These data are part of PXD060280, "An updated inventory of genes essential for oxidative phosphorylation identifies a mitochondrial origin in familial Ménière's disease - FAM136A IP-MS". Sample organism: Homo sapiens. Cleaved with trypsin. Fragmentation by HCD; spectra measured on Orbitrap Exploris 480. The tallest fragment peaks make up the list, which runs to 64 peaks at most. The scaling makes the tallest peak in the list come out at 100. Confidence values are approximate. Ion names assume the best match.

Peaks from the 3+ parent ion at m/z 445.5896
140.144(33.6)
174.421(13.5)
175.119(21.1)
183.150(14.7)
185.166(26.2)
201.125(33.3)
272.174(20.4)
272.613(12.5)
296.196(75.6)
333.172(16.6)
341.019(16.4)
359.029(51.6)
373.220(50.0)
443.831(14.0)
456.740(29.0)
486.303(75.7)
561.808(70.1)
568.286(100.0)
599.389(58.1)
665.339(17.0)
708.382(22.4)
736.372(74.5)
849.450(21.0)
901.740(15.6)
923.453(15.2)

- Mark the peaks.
  y1 = 175.119, y2 = 272.174, b6 2+ = 333.172, y3 = 373.220, y4 = 486.303, b5 = 568.286, y5 = 599.389, b6 = 665.339, a7 = 708.382, b7 = 736.372, b8 = 849.450

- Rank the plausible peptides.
  RPQADPALLTPR (confidence 0.99)

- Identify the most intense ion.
  The peak at m/z 568.286 is the ion b5, which here means the first 5 residues (RPQAD), charge 1+.